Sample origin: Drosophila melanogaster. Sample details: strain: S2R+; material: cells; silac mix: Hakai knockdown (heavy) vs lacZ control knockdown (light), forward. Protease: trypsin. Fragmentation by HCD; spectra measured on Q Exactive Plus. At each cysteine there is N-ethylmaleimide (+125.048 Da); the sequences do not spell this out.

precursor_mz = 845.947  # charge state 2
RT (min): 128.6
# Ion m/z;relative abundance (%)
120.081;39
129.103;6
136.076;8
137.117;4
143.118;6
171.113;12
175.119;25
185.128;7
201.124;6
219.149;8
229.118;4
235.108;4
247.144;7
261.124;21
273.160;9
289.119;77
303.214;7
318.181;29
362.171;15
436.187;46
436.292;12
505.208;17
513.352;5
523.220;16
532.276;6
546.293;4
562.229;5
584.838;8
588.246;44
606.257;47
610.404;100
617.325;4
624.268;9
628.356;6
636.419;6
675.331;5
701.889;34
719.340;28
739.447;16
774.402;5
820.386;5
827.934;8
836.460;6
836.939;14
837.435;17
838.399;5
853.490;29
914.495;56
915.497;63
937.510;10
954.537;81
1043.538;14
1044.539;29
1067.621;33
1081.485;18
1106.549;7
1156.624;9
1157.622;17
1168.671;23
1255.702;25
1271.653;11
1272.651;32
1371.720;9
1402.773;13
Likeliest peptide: (+26)-FDFSTITNEPPLKR
Estimated confidence: strong
Mods: an acetaldehyde adduct on the N-terminus; Matched intensity: 64%; Backbone bonds with an ion: 11 of 13; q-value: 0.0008; Taxon: Drosophila melanogaster; Precursor neutral mass: 1689.879 Da; Stretches of unproven order: F1-D2, P11-L12
Peak labels: 120.081: imm. F, 175.119: y1, 235.108: internal FS, 261.124: a2, 289.119: b2, 303.214: y2, 436.187: b3, 436.292: internal PPLK, 505.208: b4-H2O, 513.352: y4, 523.220: b4, 584.838: y10++, 606.257: b5-H2O, 610.404: y5, 624.268: b5, 628.356: y11++, 701.889: y12++, 719.340: b6-H2O, 739.447: y6, 820.386: b7-H2O, 836.460: y7-NH3, 836.939: parent-H2O++, 837.435: parent-NH3++, 838.399: b7, 853.490: y7, 937.510: y8-NH3, 954.537: y8, 1067.621: y9, 1081.485: b9, 1168.671: y10, 1255.702: y11, 1402.773: y12